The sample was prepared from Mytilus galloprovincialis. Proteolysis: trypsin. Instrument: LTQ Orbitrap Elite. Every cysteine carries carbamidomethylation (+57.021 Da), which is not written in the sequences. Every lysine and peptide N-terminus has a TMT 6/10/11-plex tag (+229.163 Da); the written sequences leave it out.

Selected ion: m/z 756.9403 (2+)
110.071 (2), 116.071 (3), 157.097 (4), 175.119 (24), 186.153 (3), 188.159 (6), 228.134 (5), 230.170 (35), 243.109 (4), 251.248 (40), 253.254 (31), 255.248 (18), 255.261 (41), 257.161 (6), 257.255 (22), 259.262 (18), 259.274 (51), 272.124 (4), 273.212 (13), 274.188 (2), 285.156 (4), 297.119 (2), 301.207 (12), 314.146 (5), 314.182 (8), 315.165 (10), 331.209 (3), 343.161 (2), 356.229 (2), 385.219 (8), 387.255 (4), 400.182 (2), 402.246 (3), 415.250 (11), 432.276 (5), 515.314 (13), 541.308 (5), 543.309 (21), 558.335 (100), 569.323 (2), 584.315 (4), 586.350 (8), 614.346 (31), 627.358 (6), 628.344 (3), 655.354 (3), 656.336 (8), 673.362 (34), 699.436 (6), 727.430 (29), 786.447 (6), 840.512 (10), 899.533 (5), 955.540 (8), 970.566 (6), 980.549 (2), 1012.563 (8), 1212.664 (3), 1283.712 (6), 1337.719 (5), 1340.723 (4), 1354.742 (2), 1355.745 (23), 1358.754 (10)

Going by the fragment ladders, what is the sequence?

Since the precursor at m/z 756.9403 has charge 2+, its neutral mass is 1511.866 Da.

y series (read from the C-terminus; start 19.018, water plus a proton):
y1 175.119: +156.101 = R
y2 274.188: +99.069 = V
y3 331.209: +57.021 = G
y4 402.246: +71.037 = A
y? 558.335: +156.089 = a gap consistent with R, or G + V
y? 673.362: +115.027 = a mass that would fit D
y? 786.447: +113.085 = L/I
y? 899.533: +113.086 = L/I
y? 970.566: +71.033 = A
y? 1212.664: +242.098 = a gap consistent with N + Q
Step from the final y ion to the whole peptide (MH+): 300.21 = A with the terminal +229.16

b ladder, starting at 1.007 for a proton, read from the N-terminus:
b1 301.207: +300.200 = A with the terminal +229.16
b2 415.250: +114.043 = N
b3 543.309: +128.059 = Q
b4 614.346: +71.037 = A
b5 727.430: +113.084 = L/I
b6 840.512: +113.082 = L/I
b7 955.540: +115.028 = a mass that would fit D
b8 1012.563: +57.023 = G

Given the precursor mass, the b ion at 1012.563 and the y ion at 402.246 break bonds that are 99.07 apart: V

These singly charged ions give only part of the sequence: ANQALL[gap 115.028]GVAGVR. Read L as L or I.

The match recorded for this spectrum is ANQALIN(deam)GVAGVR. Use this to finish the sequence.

The gap of 115.028 is N(deam), calculated 115.027.
Whole peptide: calculated 1511.862 Da, measured 1511.866.

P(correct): 0.99
Interpreted peaks: 157.097: internal GV; 175.119: y1; 228.134: internal GVA; 230.170: cleaved tag; 243.109: internal NQ; 257.161: y2-NH3; 272.124: internal N(deam)GV; 273.212: a1; 274.188: y2; 285.156: internal GVAG; 301.207: b1; 314.146: internal NQA; 314.182: y3-NH3; 331.209: y3; 343.161: internal N(deam)GVA; 385.219: y4-NH3; 387.255: a2; 402.246: y4; 415.250: b2; 515.314: a3; 541.308: y6-NH3; 543.309: b3; 558.335: y6; 586.350: a4; 614.346: b4; 656.336: y7-NH3; 673.362: y7; 699.436: a5; 727.430: b5; 786.447: y8; 840.512: b6; 899.533: y9; 955.540: b7; 970.566: y10; 1012.563: b8; 1212.664: y12